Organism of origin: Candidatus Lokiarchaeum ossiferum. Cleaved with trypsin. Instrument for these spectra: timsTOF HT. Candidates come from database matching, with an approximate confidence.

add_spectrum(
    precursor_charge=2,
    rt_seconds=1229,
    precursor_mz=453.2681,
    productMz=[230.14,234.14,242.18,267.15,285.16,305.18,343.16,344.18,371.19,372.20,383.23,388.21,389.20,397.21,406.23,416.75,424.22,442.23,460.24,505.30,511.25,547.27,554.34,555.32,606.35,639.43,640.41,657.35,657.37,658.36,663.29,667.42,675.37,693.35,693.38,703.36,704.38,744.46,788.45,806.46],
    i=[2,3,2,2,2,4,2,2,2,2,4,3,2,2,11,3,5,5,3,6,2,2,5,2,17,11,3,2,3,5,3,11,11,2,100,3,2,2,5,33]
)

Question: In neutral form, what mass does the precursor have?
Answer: By the relation M = (m/z − 1.00728) × 2, M is 904.522 Da.

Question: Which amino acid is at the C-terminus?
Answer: Lysine, written K.

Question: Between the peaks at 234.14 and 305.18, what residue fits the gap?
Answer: That is a gap of 71.04, so it matches alanine (A) (residue mass 71.04).

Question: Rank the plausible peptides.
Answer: VLSTVTASK
P(correct): 0.99

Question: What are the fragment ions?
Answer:
mz,ion
234.14,y2
305.18,y3
383.23,b4-H2O
388.21,y4-H2O
389.20,y4-NH3
406.23,y4
505.30,y5
606.35,y6
675.37,y7-H2O
693.38,y7
788.45,y8-H2O
806.46,y8

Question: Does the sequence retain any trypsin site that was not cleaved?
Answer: Zero missed sites.